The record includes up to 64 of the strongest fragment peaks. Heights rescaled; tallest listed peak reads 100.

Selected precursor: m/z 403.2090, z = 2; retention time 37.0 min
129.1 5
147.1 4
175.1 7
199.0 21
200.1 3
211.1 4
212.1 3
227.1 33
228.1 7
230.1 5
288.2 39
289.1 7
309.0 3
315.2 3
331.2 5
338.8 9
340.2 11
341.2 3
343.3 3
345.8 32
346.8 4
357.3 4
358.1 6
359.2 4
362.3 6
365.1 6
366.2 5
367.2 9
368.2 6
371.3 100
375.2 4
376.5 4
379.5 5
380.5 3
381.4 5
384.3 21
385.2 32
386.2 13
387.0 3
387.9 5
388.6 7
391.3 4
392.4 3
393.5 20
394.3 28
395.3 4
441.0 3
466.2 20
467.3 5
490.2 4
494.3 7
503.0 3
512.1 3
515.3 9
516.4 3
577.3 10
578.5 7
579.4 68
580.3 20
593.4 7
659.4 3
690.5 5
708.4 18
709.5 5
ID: PEITAM[Oxidation]K
Reliability: very high, 99%
PTMs: oxidation on M6
Chemical formula: C34H60N8O12S
Monoisotopic mass: 804.4051 Da
Cleavages seen: 4 of 6
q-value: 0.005
Protein: DNA topoisomerase 2-beta (TOP2B, Q02880)
Residues: 1244-1250
Taxon: Homo sapiens
Stretches of unproven order: T4-M6
Fragment assignments:
579.4 → y(5)
227.1 → b(2)
345.8 → y(6)-H2O++
394.3 → p-H2O++
199.0 → a(2)
466.2 → y(4)
580.3 → y(5) 13C
708.4 → y(6)
340.2 → b(3)
494.3 → b(5)-H2O
467.3 → y(4) 13C
129.1 → y(1)-H2O
709.5 → y(6) 13C
690.5 → y(6)-H2O
147.1 → y(1)
659.4 → b(6)

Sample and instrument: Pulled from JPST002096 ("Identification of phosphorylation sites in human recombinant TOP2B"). The biological material was derived from Homo sapiens. The study asks how ERK1 and ERK2 regulate TOP2B during immediate early gene transcription. Recombinant deubiquitinated human TOP2B purified from HEK293 cells was phosphorylated in vitro by ERK1 or ERK2 forms, or given kinase storage buffer only, and the TOP2B gel band was analysed to map phosphorylation sites. Experimental condition: strain: HEK293 (protein source); material: recombinant deubiquitinated TOP2B protein, gel band; treatment: none (ERK storage buffer); method: nano C18 LC-MS/MS, LTQ-Orbitrap Velos Pro, CID top-10. The peptides result from digestion with trypsin. Precursor fragmentation: CID. MS2 resolution: low (0.5 m/z tolerance).